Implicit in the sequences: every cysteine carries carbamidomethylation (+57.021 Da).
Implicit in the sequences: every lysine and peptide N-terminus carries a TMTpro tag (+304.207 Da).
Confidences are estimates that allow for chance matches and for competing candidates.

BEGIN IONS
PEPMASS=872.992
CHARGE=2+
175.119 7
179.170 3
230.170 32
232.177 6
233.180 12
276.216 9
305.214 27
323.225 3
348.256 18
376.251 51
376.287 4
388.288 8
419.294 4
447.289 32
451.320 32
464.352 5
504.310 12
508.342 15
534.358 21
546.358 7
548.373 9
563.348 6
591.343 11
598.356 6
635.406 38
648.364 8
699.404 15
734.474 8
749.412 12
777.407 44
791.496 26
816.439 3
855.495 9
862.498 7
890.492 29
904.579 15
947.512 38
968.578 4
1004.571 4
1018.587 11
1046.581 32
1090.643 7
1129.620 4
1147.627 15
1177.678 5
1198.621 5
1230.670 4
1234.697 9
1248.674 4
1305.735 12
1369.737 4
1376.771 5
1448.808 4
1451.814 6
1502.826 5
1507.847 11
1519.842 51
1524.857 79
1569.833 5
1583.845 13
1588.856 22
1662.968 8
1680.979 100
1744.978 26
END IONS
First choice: AAGSGELGVTM[Oxidation]K - 99%
Modifications: oxidation on M11
Elemental formula: C62[13C]14H131N15[15N]4O24S
Cleavages seen: 11 of 11
Source protein: Filamin-B (FLNB, O75369)
Residues: 481-492
Taxon: Homo sapiens
Residues whose order the peaks leave open: none
Fragment assignments: 451.320 y1 +K, 598.356 y2 +M[Oxidation], 699.404 y3 +T, 855.495 y5 +GV, 968.578 y6 +L, 1369.737 y11, 376.251 b1 +A, 447.289 b2 +A, 504.310 b3 +G, 591.343 b4 +S, 648.364 b5 +G, 777.407 b6 +E, 890.492 b7 +L, 947.512 b8 +G, 1046.581 b9 +V, 1147.627 b10 +T, 534.358 y2-CH4SO, 635.406 y3-CH4SO, 734.474 y4-CH4SO, 791.496 y5-CH4SO, 904.579 y6-CH4SO, 1090.643 y8-CH4SO, 1177.678 y9-CH4SO, 1234.697 y10-CH4SO, 1305.735 y11-CH4SO, 1129.620 b10-H2O, 1230.670 b11-CH4SO, 348.256 a1, 419.294 a2, 563.348 a4, 749.412 a6, 862.498 a7, 1018.587 a9, 1744.978 parent, 305.214 cleaved tag

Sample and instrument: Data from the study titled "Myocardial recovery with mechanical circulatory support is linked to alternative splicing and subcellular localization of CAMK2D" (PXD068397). Species sampled: Homo sapiens. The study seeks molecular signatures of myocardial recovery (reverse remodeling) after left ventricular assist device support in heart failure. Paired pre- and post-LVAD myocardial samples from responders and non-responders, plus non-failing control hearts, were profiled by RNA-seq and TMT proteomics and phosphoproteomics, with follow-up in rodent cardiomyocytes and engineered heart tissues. Protease used: trypsin. The measurements were made on Q Exactive HF-X. Peaks come from MaxQuant's processed lists, in which most multiply charged fragments are given as 1+.